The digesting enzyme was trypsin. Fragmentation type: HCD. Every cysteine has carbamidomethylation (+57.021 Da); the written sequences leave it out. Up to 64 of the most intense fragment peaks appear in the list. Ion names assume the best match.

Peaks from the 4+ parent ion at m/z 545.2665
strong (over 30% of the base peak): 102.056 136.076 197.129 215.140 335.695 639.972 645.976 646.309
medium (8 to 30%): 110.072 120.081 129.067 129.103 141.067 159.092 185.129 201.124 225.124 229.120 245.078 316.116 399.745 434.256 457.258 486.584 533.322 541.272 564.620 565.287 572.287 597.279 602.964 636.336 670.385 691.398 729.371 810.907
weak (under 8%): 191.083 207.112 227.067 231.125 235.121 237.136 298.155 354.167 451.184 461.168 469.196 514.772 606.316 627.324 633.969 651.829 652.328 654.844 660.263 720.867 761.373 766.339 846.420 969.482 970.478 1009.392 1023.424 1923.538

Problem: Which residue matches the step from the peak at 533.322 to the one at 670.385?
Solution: Measured gap 137.063 versus residue mass 137.059: a match to histidine (H).

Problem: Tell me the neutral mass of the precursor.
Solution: It comes to 2177.037 Da, via (m/z − 1.00728) × 4.

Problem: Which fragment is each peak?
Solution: 434.256 (y3) | 533.322 (y4) | 670.385 (y5) | 335.695 (y5²⁺) | 399.745 (y6²⁺) | 457.258 (y7²⁺) | 514.772 (y8²⁺) | 572.287 (y9²⁺) | 636.336 (y10²⁺) | 729.371 (y11²⁺) | 486.584 (y11³⁺) | 810.907 (y12²⁺) | 846.420 (y13²⁺) | 564.620 (y13³⁺) | 602.964 (y14³⁺) | 645.976 (y15³⁺) | 129.103 (y1-H2O) | 627.324 (y10-H2O²⁺) | 720.867 (y11-NH3²⁺) | 225.124 (b2-H2O) | 354.167 (b3-H2O) | 469.196 (b4-H2O) | 102.056 (a1) | 215.140 (a2) | 227.067 (int(ED-H2O)) | 237.136 (int(HV)) | 245.078 (int(ED)) | 316.116 (int(EDA)) | 110.072 (immonium H) | 136.076 (immonium Y) | 159.092 (immonium W) | 646.309 (y15³⁺ isotope)

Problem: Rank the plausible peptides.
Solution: ELEDAYWKDDDKHVMRK, 99%